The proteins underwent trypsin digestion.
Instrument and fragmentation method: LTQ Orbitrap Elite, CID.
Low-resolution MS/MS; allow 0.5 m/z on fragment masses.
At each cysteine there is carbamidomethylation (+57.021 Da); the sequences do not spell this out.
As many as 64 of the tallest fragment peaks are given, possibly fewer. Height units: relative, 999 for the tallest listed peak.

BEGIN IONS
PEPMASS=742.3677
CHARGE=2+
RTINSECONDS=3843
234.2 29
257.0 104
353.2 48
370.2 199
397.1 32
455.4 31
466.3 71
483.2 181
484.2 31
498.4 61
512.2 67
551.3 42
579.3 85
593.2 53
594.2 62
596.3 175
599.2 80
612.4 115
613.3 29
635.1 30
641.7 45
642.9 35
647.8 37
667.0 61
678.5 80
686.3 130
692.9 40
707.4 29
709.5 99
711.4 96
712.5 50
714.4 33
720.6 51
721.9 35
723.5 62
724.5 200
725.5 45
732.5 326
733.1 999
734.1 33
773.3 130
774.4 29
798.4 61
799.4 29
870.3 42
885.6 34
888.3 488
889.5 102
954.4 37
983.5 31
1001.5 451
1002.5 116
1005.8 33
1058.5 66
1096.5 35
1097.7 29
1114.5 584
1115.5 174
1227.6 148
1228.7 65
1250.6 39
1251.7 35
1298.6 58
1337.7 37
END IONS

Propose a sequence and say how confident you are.
#1 NAAILIDSSSDYSK (very high)

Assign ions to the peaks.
{"234.2": "y2", "397.1": "y3", "512.2": "y4", "599.2": "y5", "686.3": "y6", "773.3": "y7", "888.3": "y8", "1001.5": "y9", "1114.5": "y10", "1227.6": "y11", "1298.6": "y12", "257.0": "b3", "370.2": "b4", "483.2": "b5", "596.3": "b6", "711.4": "b7", "798.4": "b8", "885.6": "b9", "1250.6": "b12", "1337.7": "b13", "870.3": "y8-H2O", "983.5": "y9-H2O", "1096.5": "y10-H2O", "353.2": "b4-NH3", "466.3": "b5-NH3", "579.3": "b6-NH3", "733.1": "precursor-H2O^2", "484.2": "b5 M+1", "712.5": "b7 M+1", "774.4": "y7 M+1", "799.4": "b8 M+1", "889.5": "y8 M+1", "1002.5": "y9 M+1", "1115.5": "y10 M+1", "1228.7": "y11 M+1", "1251.7": "b12 M+1"}

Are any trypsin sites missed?
No, none.

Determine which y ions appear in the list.
y2, y3, y4, y5, y6, y7, y8, y9, y10, y11 and y12.

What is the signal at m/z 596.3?
m/z 596.3 is b6: the first 6 residues (NAAILI), charge 1+.

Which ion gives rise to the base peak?
m/z 733.1 corresponds to precursor-H2O^2, i.e. the whole peptide after loss of water.